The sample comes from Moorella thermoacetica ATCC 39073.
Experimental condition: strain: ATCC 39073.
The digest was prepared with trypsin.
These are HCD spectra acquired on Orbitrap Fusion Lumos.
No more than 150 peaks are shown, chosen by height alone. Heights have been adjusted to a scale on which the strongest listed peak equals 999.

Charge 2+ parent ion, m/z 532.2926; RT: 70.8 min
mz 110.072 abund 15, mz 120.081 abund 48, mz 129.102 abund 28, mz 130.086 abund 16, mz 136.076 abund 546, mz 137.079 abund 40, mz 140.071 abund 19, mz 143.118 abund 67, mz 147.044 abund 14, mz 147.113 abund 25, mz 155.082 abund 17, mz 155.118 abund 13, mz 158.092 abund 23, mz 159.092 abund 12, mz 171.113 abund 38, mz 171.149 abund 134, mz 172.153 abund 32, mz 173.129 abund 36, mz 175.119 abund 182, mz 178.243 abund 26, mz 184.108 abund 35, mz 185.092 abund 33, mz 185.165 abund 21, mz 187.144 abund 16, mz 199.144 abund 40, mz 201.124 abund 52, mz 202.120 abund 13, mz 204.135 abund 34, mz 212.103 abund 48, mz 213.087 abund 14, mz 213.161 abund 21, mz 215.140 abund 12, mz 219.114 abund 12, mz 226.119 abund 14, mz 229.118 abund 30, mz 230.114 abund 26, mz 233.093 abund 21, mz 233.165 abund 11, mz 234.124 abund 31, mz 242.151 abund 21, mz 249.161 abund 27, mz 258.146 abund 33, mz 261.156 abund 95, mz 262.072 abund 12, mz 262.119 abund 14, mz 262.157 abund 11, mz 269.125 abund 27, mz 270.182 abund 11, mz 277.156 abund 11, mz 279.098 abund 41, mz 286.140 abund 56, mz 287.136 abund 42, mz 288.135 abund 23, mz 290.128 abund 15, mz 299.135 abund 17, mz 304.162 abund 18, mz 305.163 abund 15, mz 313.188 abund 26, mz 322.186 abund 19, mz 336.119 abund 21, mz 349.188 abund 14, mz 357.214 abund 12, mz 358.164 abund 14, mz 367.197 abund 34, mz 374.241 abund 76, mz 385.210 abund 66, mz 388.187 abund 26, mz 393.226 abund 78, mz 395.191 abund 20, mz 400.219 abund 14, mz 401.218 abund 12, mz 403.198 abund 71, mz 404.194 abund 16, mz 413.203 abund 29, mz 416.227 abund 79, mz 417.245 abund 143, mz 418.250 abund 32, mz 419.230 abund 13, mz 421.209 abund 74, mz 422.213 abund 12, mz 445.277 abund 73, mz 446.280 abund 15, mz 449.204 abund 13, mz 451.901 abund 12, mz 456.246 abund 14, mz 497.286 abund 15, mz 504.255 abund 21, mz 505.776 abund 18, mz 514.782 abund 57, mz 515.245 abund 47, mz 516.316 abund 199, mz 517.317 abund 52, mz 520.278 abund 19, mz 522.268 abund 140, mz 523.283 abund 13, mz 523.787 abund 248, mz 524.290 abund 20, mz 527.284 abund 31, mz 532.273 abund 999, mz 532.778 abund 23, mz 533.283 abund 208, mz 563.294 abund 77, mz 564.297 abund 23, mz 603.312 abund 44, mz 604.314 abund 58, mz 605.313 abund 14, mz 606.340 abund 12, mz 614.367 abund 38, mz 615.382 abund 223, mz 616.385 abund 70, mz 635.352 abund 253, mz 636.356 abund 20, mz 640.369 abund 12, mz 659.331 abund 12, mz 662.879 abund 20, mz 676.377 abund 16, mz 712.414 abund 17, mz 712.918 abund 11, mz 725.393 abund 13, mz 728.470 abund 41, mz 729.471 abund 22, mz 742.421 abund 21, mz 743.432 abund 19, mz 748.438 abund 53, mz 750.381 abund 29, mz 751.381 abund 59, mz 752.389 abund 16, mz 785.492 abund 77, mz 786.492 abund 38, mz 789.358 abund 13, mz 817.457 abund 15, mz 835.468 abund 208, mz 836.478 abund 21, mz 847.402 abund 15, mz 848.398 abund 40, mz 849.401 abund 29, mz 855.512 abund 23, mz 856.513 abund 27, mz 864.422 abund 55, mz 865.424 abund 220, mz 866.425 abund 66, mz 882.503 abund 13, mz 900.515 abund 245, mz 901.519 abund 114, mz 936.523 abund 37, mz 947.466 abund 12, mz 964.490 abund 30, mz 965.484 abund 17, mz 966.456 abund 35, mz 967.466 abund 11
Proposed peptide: YDGLVAALGGK (0.99)
Mods: none | Intensity explained: 30% | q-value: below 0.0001 | Precursor neutral mass: 1062.571 Da | Order not shown by the fragments: none
Explained peaks:
y(1)	147.113
y(2)	204.135
y(3)	261.156
y(4)	374.241
y(5)	445.277
y(6)	516.316
y(7)	615.382
y(8)	728.470
y(9)	785.492
y(10)	900.515
b(2)	279.098
b(3)	336.119
b(4)	449.204
y(1)-H2O	129.102
y(1)-NH3	130.086
y(4)-NH3	357.214
y(10)-H2O	882.503
a(4)	421.209
parent-H2O 2+	523.283
internal-VAA	242.151
internal-GLV	270.182
internal-DGL	286.140
internal-AALG	313.188
internal-DGLV	385.210
immonium Y	136.076
immonium Y M+1	137.079
y(3) M+1	262.157
a(4) M+1	422.213
y(5) M+1	446.280
y(6) M+1	517.317
y(7) M+1	616.385
y(8) M+1	729.471
y(9) M+1	786.492
y(10) M+1	901.519
Apparently also in the isolation window: QTSILEAFR [z=2] - y(1) 175.119, b(2) 230.114, y(2) 322.186, y(3) 393.226, y(4) 522.268, y(5) 635.352, y(6) 748.438, y(7) 835.468, y(8) 936.523